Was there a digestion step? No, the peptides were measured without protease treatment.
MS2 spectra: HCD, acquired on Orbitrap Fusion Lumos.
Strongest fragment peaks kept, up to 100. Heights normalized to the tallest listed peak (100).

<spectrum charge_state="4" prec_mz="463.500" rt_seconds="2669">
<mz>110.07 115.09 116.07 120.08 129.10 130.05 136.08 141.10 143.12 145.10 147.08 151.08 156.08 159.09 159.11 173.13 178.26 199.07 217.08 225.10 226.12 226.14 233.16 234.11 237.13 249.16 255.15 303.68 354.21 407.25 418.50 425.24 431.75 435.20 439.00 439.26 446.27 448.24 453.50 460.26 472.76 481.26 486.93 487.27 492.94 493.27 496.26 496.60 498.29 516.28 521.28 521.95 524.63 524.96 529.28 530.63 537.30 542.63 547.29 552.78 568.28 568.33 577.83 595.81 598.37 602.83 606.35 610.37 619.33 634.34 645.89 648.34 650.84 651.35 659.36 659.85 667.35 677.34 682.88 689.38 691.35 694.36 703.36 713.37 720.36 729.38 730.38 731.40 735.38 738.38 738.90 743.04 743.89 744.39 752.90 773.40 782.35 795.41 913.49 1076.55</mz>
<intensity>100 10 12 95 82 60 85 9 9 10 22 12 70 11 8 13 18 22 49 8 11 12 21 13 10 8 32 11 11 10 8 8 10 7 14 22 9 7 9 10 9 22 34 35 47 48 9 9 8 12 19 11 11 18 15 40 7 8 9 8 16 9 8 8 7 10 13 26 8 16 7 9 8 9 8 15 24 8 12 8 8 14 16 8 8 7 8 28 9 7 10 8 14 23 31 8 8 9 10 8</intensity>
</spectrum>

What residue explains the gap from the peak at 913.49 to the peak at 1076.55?
The residue matching the gap of 163.06 is tyrosine (Y), residue mass 163.06.

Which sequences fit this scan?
{"EARKLWEYKNSVISQ": "98%"}

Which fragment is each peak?
mz,ion
130.05,y1-NH3
136.08,immonium Y
147.08,y1
159.09,immonium W
217.08,y2-NH3
234.11,y2
448.24,b7-H2O++
598.37,b5
602.83,b9++
650.84,b10-H2O++
651.35,b10-H2O++ 13C
659.85,b10++
694.36,b11-H2O++
703.36,b11++
743.89,b12-H2O++
744.39,b12-H2O++ 13C
752.90,b12++
913.49,b7
1076.55,b8